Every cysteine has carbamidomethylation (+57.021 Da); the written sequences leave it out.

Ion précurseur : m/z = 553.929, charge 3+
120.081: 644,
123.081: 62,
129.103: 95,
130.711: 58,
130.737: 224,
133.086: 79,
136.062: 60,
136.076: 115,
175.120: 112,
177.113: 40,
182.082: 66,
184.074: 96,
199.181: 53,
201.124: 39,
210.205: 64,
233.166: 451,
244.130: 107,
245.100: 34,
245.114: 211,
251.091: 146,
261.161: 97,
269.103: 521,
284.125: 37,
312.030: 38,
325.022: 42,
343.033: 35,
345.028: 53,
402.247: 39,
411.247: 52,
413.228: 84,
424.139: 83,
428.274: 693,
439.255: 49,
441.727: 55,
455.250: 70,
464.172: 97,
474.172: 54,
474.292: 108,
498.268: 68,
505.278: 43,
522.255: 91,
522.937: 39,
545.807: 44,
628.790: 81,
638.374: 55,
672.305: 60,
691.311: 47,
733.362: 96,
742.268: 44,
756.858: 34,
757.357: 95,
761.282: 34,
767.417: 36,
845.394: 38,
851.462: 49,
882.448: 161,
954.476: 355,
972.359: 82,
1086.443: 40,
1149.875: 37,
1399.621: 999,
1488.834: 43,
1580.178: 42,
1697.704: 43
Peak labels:
120.081	imm. F
175.120	y1
233.166	a2
261.161	b2
284.125	internal APD
411.247	y3-NH3
428.274	y3
691.311	y14-H2O^2
756.858	y15^2
954.476	y9
1399.621	y14
Candidate peptides:
1. FLGSGEDGEGAPDPRR	0.90
Mods: none
Molecular formula: C69H106N22O26
Monoisotopic mass: 1658.7649 Da
Intensity explained: 46%
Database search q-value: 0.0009
Organism: Homo sapiens
Residues whose order the peaks leave open: G3-D7, G8-D13, P14-R15

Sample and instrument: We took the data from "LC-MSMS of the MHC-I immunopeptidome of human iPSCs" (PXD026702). This one is from Homo sapiens. The workflow contained no protease digestion step. Spectra were acquired on Q Exactive HF.